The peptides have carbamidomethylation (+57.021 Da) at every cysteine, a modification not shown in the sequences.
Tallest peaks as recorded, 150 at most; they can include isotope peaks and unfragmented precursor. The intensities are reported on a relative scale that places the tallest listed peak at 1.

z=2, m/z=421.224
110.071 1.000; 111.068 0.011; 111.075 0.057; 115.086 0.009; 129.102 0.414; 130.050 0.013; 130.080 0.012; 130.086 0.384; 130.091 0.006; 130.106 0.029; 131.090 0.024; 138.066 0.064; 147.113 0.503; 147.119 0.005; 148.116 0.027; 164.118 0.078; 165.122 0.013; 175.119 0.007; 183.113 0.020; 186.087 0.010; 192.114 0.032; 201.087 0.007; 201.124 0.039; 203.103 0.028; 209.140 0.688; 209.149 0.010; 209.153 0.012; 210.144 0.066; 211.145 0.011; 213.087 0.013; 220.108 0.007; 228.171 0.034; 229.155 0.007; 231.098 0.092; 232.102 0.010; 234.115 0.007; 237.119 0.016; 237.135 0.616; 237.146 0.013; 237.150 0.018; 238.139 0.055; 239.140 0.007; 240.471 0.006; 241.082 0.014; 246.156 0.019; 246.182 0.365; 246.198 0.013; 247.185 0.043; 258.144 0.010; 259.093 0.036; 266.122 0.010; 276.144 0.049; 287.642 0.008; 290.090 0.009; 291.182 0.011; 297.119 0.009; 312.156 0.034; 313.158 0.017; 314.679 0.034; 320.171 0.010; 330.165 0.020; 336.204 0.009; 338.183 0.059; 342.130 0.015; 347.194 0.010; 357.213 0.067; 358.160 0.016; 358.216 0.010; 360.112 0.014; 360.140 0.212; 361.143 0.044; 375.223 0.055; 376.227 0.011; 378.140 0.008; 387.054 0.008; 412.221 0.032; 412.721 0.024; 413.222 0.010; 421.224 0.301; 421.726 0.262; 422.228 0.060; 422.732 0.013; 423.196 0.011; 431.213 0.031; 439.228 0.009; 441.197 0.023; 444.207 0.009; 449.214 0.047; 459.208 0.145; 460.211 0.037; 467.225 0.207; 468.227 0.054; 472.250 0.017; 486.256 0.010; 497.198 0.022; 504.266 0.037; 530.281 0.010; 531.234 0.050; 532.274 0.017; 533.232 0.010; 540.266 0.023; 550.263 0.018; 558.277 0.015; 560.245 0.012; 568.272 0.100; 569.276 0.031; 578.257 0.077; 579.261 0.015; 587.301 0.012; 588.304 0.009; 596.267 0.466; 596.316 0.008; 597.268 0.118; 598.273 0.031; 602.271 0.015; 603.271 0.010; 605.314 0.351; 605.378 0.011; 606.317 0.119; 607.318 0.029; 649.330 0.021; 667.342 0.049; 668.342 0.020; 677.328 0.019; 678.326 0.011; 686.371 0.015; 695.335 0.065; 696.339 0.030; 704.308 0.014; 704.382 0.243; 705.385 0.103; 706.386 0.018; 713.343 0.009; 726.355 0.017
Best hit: HVTEEVK
Confidence: 99%
Modifications: none | Molecular formula: C36H60N10O13 | Share of listed intensity explained: 90% | Bonds covered: 6 of 6 | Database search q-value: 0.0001 | Neutral mass: 840.433 Da
Assignments: immonium H at 110.071, immonium H isotope at 111.075, y1-H2O at 129.102, y1-NH3 at 130.086, y1-NH3 isotope at 131.090, y1 at 147.113, y1 isotope at 148.116, internal VT-H2O at 183.113, internal VT at 201.124, internal TE-CO at 203.103, a2 at 209.140, a2 isotope at 210.144, a2 2nd isotope at 211.145, internal TE-H2O at 213.087, y2-H2O at 228.171, y2-NH3 at 229.155, internal TE at 231.098, internal TE isotope at 232.102, b4++ at 234.115, b2 at 237.135, b2 isotope at 238.139, b2 2nd isotope at 239.140, internal EE-H2O at 241.082, y2 at 246.182, y2 isotope at 247.185, internal EE at 259.093, internal VTE-H2O at 312.156, internal VTE-H2O isotope at 313.158, b3-H2O at 320.171, internal VTE at 330.165, b3 at 338.183, internal TEE-H2O at 342.130, y3-H2O at 357.213, internal EEV at 358.160, y3-H2O isotope at 358.216, internal TEE at 360.140, internal TEE isotope at 361.143, y3 at 375.223, y3 isotope at 376.227, parent-H2O++ at 412.221, parent-H2O++ isotope at 412.721, parent-H2O++ 2nd isotope at 413.222, parent++ at 421.224, parent++ isotope at 421.726, parent++ 2nd isotope at 422.228, parent++ 3rd isotope at 422.732, a4 at 439.228, b4-H2O at 449.214, internal VTEE at 459.208, internal VTEE isotope at 460.211, b4 at 467.225, b4 isotope at 468.227, y4-H2O at 486.256, y4 at 504.266, a5 at 568.272, a5 isotope at 569.276, b5-H2O at 578.257, b5-H2O isotope at 579.261, y5-H2O at 587.301, y5-H2O isotope at 588.304, b5 at 596.267, b5 isotope at 597.268, b5 2nd isotope at 598.273, y5 at 605.314, y5 isotope at 606.317, y5 2nd isotope at 607.318, a6 at 667.342, a6 isotope at 668.342, b6-H2O at 677.328, b6-H2O isotope at 678.326, y6-H2O at 686.371, b6 at 695.335, b6 isotope at 696.339, y6 at 704.382, y6 isotope at 705.385, y6 2nd isotope at 706.386

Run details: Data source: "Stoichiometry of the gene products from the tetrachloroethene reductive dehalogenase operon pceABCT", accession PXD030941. Sample source (organism): Dehalobacter restrictus. The proteins underwent trypsin digestion. The fragmentation method was HCD, and the measurements were made on Orbitrap Exploris 480.